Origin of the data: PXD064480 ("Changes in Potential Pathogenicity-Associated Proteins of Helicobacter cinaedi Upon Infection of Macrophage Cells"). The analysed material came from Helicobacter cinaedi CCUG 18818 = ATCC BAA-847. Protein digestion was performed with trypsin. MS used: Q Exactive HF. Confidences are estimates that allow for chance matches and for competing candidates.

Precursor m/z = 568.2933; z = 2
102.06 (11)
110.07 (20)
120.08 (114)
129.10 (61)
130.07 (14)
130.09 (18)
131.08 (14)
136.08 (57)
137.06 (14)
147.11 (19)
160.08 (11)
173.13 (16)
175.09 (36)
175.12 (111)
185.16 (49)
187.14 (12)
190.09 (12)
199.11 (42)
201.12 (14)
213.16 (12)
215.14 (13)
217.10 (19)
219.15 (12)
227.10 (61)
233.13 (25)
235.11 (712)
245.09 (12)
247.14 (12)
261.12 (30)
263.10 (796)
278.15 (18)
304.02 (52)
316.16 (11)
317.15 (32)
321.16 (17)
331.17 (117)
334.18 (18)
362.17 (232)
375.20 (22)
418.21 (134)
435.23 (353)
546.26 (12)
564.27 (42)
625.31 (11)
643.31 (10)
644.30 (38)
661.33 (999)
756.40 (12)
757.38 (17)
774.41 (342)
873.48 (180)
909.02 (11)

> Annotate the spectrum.
y1 at 175.12, y3 at 435.23, y4 at 564.27, y5 at 661.33, y5++ at 331.17, y6 at 774.41, y7 at 873.48, b2 at 263.10, b3 at 362.17, y2-NH3 at 321.16, y3-NH3 at 418.21, y4-H2O at 546.26, y5-H2O at 643.31, y5-NH3 at 644.30, y6-H2O at 756.40, y6-NH3 at 757.38, b2-H2O at 245.09, a2 at 235.11, a3 at 334.18, internal VL-CO at 185.16, internal PE-CO at 199.11, internal VL at 213.16, internal FV-CO at 219.15, internal PE at 227.10, internal PY-CO at 233.13, internal FV at 247.14, internal PY at 261.12, E immonium at 102.06, F immonium at 120.08, Y immonium at 136.08

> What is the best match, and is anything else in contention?
DFVLPEPYR
Match probability: 0.99

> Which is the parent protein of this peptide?
AMIN domain-containing protein (HCBAA847_0257, A0AAI8MM80), residues 134 to 142 (other genes whose proteins hold it: 1).

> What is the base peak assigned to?
The peak at m/z 661.33 comes from y5, that is, the last 5 residues (PEPYR), charge 1+.

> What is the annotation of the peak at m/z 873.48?
It is y7 at m/z 873.48: the last 7 residues (VLPEPYR), charge 1+.

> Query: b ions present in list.
b2 and b3.